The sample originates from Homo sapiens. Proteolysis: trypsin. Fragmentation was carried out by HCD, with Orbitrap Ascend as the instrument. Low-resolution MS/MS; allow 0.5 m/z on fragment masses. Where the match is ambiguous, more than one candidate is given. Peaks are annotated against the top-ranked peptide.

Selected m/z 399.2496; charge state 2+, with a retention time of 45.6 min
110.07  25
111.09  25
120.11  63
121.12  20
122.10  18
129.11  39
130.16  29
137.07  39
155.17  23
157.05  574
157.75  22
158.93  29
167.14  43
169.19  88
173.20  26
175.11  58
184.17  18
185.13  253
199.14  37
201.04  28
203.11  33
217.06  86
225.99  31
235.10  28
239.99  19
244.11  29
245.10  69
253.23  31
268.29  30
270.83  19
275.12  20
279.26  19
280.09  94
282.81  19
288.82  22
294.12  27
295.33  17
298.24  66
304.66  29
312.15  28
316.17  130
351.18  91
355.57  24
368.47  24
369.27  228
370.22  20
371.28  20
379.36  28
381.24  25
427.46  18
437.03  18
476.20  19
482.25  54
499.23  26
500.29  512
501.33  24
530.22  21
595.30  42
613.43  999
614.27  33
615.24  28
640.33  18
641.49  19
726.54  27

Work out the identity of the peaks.
157.05 = a2, 185.13 = y1 or b2, 280.09 = b3-H2O or y2-H2O, 351.18 = y3-H2O, 369.27 = y3, 370.22 = y3 M+1, 500.29 = y4, 501.33 = y4 M+1, 613.43 = y5, 614.27 = y5 M+1, 726.54 = y6

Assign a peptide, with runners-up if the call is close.
1. AILMALR[Label:13C(6)15N(4)] (confidence 99%)

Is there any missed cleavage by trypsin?
Zero missed sites.

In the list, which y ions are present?
y3, y4, y5 and y6.

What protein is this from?
Periodic tryptophan protein 2 homolog (PWP2, Q15269), residues 762 to 768.

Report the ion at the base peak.
m/z 613.43 is y5: the last 5 residues (LMALR), charge 1+.